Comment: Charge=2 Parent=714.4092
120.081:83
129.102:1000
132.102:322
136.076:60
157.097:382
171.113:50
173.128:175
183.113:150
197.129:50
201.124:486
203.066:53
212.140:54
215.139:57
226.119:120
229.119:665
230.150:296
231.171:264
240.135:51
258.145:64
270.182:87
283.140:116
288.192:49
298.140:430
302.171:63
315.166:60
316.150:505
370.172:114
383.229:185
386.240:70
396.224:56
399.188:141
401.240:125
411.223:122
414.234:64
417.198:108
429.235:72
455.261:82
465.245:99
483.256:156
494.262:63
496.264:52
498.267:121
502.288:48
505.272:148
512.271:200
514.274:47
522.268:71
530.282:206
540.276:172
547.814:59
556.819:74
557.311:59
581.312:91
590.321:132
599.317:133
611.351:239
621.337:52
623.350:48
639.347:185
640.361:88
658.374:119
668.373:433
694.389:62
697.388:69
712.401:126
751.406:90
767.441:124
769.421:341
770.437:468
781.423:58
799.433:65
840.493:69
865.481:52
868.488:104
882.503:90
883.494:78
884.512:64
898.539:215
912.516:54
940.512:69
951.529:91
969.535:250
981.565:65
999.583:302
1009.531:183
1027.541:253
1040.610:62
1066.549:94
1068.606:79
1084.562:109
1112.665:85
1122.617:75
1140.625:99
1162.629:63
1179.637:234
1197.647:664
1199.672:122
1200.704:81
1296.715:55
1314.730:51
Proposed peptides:
#1 LDSLTKPQGSLGVL 0.99
Modified residues: none; Monoisotopic mass: 1426.8031 Da; Error: +0.5 ppm; Intensity explained: 67%; Bonds covered: 12 of 13; Peptide ends: one end was not made by the enzyme; Order not shown by the fragments: P7-Q8
Labelled peaks: y1 132.102 | y2 231.171 | y3 288.192 | y8 770.437 | y9 898.539 | y10 999.583 | y11 1112.665 | y13 1314.730 | b2 229.119 | b3 316.150 | b4 429.235 | b5 530.282 | b6 658.374 | b8 883.494 | b9 940.512 | b10 1027.541 | b10^2+ 514.274 | b11 1140.625 | b12 1197.647 | b13 1296.715 | y3-H2O 270.182 | y10-H2O 981.565 | b3-H2O 298.140 | b4-H2O 411.223 | b5-H2O 512.271 | b6-H2O 640.361 | b8-H2O 865.481 | b10-H2O 1009.531 | b10-H2O^2+ 505.272 | b11-H2O 1122.617 | b12-H2O 1179.637 | b12-H2O^2+ 590.321 | a2 201.124 | a4 401.240 | a5 502.288 | a9 912.516 | internal-GV-CO 129.102 | internal-GV 157.097 | internal-LG 171.113 | internal-LT-H2O 197.129 | internal-DS 203.066 | internal-TK-H2O 212.140 | internal-LT 215.139 | internal-PQ 226.119 | internal-TK 230.150 | internal-GSL-H2O 240.135 | internal-GSL 258.145 | internal-PQG 283.140 | internal-SLT 302.171 | internal-GSLG 315.166 | internal-PQGS 370.172 | internal-DSLT 417.198 | internal-TKPQ 455.261 | internal-PQGSL 483.256 | internal-PQGSLG 540.276

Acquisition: Cleavage enzyme: trypsin. Fragmentation by HCD; spectra measured on Orbitrap Exploris 480.